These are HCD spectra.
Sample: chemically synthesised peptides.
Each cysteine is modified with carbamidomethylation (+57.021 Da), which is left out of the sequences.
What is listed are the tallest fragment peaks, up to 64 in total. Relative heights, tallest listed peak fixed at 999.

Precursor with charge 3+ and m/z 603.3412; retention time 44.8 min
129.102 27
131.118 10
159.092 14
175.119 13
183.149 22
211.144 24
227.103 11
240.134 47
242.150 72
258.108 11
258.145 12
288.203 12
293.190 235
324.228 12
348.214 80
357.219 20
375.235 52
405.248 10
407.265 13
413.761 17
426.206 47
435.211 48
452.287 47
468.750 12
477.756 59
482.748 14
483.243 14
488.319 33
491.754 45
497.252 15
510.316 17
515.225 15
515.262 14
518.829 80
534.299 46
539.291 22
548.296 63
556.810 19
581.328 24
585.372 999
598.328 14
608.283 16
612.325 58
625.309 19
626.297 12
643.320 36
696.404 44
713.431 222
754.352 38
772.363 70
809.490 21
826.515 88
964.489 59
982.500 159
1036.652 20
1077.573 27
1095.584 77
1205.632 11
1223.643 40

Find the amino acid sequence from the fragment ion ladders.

Given a precursor m/z of 603.3412 and a charge of 3+, the neutral mass equals 1807.002 Da.

For the y series, read from the C-terminus and start from water plus a proton (19.018):
y1 175.119: +156.101 = R
y2 288.203: +113.084 = L/I
y3 375.235: +87.032 = S
y4 488.319: +113.084 = L/I
y5 585.372: +97.053 = P
y6 713.431: +128.059 = Q
y7 826.515: +113.084 = L/I
y9 1036.652: +210.137 = possibly L/I + P
Final y -> MH+: 771.36 = a stretch of undetermined residues

Start at 1.007 (a proton) and follow the b series from the N-terminus:
b2 258.145: +257.138 = possibly E + K, or R + T
b4 515.262: +257.117 = possibly A + W, or E + Q
b5 643.320: +128.058 = Q
b6 772.363: +129.043 = E
b8 982.500: +210.137 = possibly L/I + P
b9 1095.584: +113.084 = L/I
b10 1223.643: +128.059 = Q

Result: [257.138 Da][257.117 Da]QE[210.137 Da]LQPLSLR, incomplete where a mass is shown. Read L as L or I.

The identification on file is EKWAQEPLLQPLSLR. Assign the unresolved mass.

- EK: calculated 257.138, observed 257.138
- WA: calculated 257.116, observed 257.117
- PL: calculated 210.137, observed 210.137
Total: 1806.999 Da calculated, 1807.002 Da from the precursor.

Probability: 99%
Annotation:
175.119 y1+
288.203 y2+
375.235 y3+
488.319 y4+
585.372 y5+
293.190 y5++
713.431 y6+
357.219 y6++
826.515 y7+
413.761 y7++
1036.652 y9+
518.829 y9++
258.145 b2+
515.262 b4+
643.320 b5+
772.363 b6+
435.211 b7++
982.500 b8+
491.754 b8++
1095.584 b9+
548.296 b9++
1223.643 b10+
612.325 b10++
696.404 y6-NH3+
348.214 y6-H2O++
809.490 y7-NH3+
405.248 y7-NH3++
510.316 y9-NH3++
240.134 b2-H2O+
497.252 b4-H2O+
625.309 b5-H2O+
626.297 b5-NH3+
754.352 b6-H2O+
964.489 b8-H2O+
482.748 b8-H2O++
483.243 b8-NH3++
1077.573 b9-H2O+
539.291 b9-H2O++
1205.632 b10-H2O+
183.149 int PL-CO
211.144 int PL
227.103 int EP
242.150 int LQ
258.108 int QE
324.228 int PLL
452.287 int PLLQ
515.225 int WAQE
159.092 imm(W)